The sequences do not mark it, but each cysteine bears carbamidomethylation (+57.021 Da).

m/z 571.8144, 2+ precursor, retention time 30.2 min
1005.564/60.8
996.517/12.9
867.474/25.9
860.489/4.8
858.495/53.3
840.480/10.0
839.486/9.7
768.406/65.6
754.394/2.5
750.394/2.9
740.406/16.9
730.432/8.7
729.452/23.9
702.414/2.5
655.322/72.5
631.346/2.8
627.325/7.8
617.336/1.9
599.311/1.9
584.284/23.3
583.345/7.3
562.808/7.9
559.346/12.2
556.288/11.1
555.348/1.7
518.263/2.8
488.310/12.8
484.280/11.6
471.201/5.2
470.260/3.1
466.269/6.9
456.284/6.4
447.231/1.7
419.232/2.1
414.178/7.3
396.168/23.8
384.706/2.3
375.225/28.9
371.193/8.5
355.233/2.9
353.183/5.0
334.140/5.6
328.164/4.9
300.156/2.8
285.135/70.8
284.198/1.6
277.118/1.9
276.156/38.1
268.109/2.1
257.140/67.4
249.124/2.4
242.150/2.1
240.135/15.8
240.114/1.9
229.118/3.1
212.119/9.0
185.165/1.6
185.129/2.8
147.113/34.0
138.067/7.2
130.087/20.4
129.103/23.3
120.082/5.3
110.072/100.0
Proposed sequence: HFEGIALVEK (prob. 0.99)
Modifications: none | Formula: C53H83N13O15 | Calculated mass: 1141.6132 Da | Share of listed intensity explained: 89%
Fragment annotation: 110.072 is Imm-H | 120.082 is Imm-F | 129.103 is y1-H2O | 130.087 is y1-NH3 | 147.113 is y1 | 185.129 is int(IA) | 229.118 is int(VE) | 242.150 is int(GIA) | 249.124 is int(FE-CO) | 257.140 is a2 | 276.156 is y2 | 277.118 is int(FE) | 284.198 is int(ALV) | 285.135 is b2 | 300.156 is int(EGI) | 328.164 is b6++ | 334.140 is int(FEG) | 355.233 is int(GIAL) | 371.193 is int(EGIA) | 375.225 is y3 | 384.706 is b7++ | 396.168 is b3-H2O | 414.178 is b3 | 471.201 is b4 | 488.310 is y4 | 556.288 is a5 | 559.346 is y5 | 562.808 is prec-H2O++ | 584.284 is b5 | 627.325 is a6 | 655.322 is b6 | 729.452 is y7 | 740.406 is a7 | 750.394 is b7-H2O | 768.406 is b7 | 839.486 is a8 | 840.480 is y8-H2O | 858.495 is y8 | 867.474 is b8 | 996.517 is b9 | 1005.564 is y9

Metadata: The biological material was derived from Homo sapiens. Tandem mass spectra were obtained by HCD.